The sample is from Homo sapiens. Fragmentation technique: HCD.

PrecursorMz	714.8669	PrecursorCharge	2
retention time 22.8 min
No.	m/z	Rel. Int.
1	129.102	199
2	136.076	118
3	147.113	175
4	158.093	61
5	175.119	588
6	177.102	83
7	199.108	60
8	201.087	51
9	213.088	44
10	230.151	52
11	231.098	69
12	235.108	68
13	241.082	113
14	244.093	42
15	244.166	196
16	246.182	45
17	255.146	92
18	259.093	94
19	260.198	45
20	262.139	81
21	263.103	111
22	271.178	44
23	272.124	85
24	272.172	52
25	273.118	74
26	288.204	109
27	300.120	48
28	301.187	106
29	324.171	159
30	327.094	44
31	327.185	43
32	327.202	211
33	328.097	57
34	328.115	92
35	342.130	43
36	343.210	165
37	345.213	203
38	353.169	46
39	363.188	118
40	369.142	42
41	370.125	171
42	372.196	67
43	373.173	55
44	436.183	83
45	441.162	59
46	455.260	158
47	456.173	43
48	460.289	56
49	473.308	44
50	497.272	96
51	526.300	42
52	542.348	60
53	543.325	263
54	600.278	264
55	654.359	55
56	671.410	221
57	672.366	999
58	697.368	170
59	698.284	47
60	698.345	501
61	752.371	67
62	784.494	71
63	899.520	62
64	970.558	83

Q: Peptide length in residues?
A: 13 amino acid residues.

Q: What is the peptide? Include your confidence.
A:
1) EEEAADLPTKPTK - 99%

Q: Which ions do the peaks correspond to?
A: y(1)-H2O at 129.102; y(1) at 147.113; y(2)-H2O at 230.151; a(2) at 231.098; b(2)-H2O at 241.082; b(2) at 259.093; int. EAA at 272.124; y(3)-H2O at 327.202; y(3) at 345.213; b(3)-H2O at 370.125; b(4)-H2O at 441.162; y(4) at 473.308; y(6) at 671.410; y(7) at 784.494; y(8) at 899.520; y(9) at 970.558